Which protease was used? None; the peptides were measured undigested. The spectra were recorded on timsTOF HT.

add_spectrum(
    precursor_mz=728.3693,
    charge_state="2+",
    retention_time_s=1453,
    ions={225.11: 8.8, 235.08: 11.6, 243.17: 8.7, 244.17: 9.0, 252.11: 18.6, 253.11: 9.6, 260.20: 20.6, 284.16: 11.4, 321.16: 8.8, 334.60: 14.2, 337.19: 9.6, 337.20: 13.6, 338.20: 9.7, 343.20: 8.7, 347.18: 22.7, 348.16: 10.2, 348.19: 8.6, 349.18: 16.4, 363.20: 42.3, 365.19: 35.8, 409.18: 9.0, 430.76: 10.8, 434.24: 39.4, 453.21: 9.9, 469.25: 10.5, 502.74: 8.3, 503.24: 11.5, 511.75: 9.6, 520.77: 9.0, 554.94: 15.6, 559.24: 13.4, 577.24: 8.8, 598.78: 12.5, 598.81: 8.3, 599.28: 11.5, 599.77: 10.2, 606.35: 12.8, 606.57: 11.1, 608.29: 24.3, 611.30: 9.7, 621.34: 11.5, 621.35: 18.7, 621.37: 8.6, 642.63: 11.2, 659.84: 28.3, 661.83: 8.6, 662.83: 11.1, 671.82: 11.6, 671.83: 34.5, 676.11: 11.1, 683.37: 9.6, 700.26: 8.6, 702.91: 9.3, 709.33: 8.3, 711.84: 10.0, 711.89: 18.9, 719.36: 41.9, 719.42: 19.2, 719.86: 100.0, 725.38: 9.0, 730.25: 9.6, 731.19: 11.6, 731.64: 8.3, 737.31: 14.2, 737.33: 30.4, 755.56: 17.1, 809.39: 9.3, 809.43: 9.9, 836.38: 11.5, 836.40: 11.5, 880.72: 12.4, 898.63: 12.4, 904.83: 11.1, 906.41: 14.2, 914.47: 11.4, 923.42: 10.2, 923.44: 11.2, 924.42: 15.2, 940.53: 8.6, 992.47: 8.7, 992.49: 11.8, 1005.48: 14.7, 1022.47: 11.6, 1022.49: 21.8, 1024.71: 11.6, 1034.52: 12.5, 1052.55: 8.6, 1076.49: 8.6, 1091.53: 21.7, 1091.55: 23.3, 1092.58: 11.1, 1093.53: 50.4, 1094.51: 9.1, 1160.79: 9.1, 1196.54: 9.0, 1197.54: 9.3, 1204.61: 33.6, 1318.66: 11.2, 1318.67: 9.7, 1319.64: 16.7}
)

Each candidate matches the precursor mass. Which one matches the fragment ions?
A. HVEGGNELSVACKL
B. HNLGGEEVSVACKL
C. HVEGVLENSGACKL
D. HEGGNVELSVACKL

Choice B (HNLGGEEVSVACKL).

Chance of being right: 99%
Peak labels:
* 260.20 = y(2)
* 363.20 = y(3)
* 434.24 = y(4)
* 719.42 = y(7)
* 1034.52 = y(10)
* 1091.55 = y(11)
* 1204.61 = y(12)
* 1318.67 = y(13)
* 659.84 = y(13)^2
* 252.11 = b(2)
* 365.19 = b(3)
* 608.29 = b(6)
* 737.33 = b(7)
* 836.38 = b(8)
* 923.42 = b(9)
* 1022.49 = b(10)
* 511.75 = b(10)^2
* 1093.53 = b(11)
* 1196.54 = b(12)
* 598.78 = b(12)^2
* 662.83 = b(13)^2
* 243.17 = y(2)-NH3
* 235.08 = b(2)-NH3
* 347.18 = b(3)-H2O
* 348.16 = b(3)-NH3
* 453.21 = b(9)-H2O^2
* 1005.48 = b(10)-NH3
* 502.74 = b(10)-H2O^2
* 503.24 = b(10)-NH3^2
* 1076.49 = b(11)-NH3
* 337.20 = a(3)
* 709.33 = a(7)
* 719.36 = precursor-H2O^2
* 719.86 = precursor-NH3^2
* 1197.54 = b(12) isotope